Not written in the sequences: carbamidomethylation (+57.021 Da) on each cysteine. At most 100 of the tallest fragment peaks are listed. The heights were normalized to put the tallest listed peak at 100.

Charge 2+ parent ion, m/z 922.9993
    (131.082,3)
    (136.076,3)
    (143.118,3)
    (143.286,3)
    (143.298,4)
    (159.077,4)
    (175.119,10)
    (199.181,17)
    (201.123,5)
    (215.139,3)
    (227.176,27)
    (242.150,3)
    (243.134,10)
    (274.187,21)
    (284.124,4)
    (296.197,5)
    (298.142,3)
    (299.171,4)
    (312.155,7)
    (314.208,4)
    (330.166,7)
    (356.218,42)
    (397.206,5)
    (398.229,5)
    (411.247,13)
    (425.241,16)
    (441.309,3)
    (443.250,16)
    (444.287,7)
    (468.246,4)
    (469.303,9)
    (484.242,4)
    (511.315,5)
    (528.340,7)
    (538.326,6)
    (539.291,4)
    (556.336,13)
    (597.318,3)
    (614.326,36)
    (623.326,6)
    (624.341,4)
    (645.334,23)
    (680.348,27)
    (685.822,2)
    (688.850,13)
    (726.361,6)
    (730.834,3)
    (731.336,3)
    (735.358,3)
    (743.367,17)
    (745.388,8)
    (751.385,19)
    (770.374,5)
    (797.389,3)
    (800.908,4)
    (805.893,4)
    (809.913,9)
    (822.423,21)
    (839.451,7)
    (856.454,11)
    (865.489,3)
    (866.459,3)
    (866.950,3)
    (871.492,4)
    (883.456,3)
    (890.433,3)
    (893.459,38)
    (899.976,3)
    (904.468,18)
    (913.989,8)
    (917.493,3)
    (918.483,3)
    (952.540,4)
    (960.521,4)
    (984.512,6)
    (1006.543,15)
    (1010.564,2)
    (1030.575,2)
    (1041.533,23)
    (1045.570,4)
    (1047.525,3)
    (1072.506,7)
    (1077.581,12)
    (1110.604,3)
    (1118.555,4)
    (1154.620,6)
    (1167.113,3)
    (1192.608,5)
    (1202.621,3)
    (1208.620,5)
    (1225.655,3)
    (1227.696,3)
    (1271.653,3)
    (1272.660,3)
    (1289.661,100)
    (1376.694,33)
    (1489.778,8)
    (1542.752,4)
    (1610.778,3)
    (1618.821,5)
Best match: LLELSPDAIAAAGPDHVR, very strong, 99%
PTMs: none
Molecular formula: C81H133N23O26
Matched intensity: 67%
Order taken from the database: P14-D15
Labelled peaks: 175.119 y1; 199.181 a2; 201.123 int. LS; 215.139 int. LE-CO; 227.176 b2; 243.134 int. LE; 274.187 y2; 284.124 int. PDA; 312.155 int. ELS-H2O; 330.166 int. ELS; 356.218 b3; 397.206 int. PDAI; 411.247 y3; 441.309 a4; 443.250 int. LELS; 468.246 int. PDAIA; 469.303 b4; 528.340 a5; 538.326 b5-H2O; 539.291 y11²⁺; 556.336 b5; 623.326 y5; 645.334 y13²⁺; 680.348 y6; 688.850 y14²⁺; 745.388 y15²⁺; 751.385 y7; 800.908 y16-H2O²⁺; 809.913 y16²⁺; 822.423 y8; 839.451 b8; 866.459 y17²⁺; 893.459 y9; 913.989 parent-H2O²⁺; 952.540 b9; 1006.543 y10; 1077.581 y11; 1192.608 y12; 1271.653 y13-H2O; 1272.660 y13-H2O isotope; 1289.661 y13; 1376.694 y14; 1489.778 y15; 1618.821 y16

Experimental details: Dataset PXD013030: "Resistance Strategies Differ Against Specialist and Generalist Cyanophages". Sample details: organism: Synechococcus; treatment: cyanophage infection. Digestion protease: trypsin. Instrument and fragmentation method: Q Exactive, HCD.